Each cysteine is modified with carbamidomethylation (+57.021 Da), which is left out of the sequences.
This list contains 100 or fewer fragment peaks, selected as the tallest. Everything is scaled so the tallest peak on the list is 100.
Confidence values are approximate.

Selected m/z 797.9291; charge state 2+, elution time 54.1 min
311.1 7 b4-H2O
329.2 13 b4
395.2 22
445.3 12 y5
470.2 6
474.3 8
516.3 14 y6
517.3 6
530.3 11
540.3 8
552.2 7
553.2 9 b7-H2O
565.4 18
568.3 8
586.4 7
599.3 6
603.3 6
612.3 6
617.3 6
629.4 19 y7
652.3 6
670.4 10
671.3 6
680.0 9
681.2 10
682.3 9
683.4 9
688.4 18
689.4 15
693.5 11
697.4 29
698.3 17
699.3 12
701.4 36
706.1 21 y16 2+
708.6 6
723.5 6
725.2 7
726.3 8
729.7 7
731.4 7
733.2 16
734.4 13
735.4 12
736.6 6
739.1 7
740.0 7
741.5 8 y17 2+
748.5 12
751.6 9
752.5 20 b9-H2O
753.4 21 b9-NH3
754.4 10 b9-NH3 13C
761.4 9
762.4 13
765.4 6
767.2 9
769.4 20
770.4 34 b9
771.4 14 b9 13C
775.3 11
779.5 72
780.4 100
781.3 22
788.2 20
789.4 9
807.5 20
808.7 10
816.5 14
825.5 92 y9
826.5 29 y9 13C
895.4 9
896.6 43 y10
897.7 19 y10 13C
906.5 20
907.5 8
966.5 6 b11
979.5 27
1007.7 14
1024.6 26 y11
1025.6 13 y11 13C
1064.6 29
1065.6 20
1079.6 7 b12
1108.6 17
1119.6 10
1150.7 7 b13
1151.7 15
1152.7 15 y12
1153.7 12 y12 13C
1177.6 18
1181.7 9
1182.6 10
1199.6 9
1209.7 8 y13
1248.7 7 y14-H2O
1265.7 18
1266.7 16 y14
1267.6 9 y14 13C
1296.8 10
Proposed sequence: LAGSGGQQAPVLAAAGAR
ID confidence: firm, 99%
PTMs: none; Elemental formula: C67H115N23O22; Calculated mass: 1593.8587 Da; Explained intensity: 33%; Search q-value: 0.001; Taxon: Myxococcus xanthus; Cleavage: one end was not made by the enzyme; Stretches of unproven order: G3-S4, P10-V11, A14-R18

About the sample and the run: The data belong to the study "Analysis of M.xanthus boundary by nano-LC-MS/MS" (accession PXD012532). Origin (species): Myxococcus xanthus DK 1622. Recorded for this sample: strain: DK1622; material: colony cells from interaction zone; medium: CTT agar (1.5%); pairing: wild type with wild type (non-boundary); genotype: wild type. Proteins were proteolysed with trypsin. Data were collected with CID fragmentation on LTQ Orbitrap Velos. Fragment m/z values are accurate only to about 0.5.